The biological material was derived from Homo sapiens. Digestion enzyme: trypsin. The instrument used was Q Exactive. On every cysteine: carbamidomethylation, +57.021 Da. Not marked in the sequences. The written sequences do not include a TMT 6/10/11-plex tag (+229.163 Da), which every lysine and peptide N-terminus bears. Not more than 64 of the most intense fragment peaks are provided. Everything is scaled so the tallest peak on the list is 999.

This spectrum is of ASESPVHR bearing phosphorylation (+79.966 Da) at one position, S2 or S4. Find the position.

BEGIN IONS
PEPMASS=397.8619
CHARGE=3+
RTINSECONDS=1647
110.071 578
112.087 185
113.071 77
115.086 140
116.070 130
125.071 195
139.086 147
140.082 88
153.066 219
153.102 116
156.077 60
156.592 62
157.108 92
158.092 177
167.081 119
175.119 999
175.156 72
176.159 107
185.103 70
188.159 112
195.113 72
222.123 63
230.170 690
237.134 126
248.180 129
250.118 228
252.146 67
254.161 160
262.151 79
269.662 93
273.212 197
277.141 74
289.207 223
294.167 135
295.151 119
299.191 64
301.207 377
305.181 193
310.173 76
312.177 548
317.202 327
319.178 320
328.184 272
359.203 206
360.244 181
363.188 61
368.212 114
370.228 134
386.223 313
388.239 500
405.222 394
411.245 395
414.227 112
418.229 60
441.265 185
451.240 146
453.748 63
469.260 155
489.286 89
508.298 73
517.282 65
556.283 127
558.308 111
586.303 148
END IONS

Putting the modification on S4 matches b2 at 388.239 and b3 at 517.282; putting it on S2 does not. The site is S4: ASES(+79.97)PVHR.

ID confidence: firm
Ions assigned:
* 175.119 = y1
* 230.170 = tag ion
* 110.071 = imm. H
* 312.177 = y2
* 388.239 = b2
* 411.245 = y3
* 301.207 = b1
* 273.212 = a1
* 112.087 = imm. R-NH3
* 360.244 = a2
* 158.092 = y1-NH3
* 586.303 = b4-H3PO4
* 294.167 = y2-H2O
* 370.228 = b2-H2O
* 295.151 = y2-NH3
* 157.108 = y1-H2O
* 489.286 = a3
* 508.298 = y4
* 517.282 = b3
* 156.592 = y2++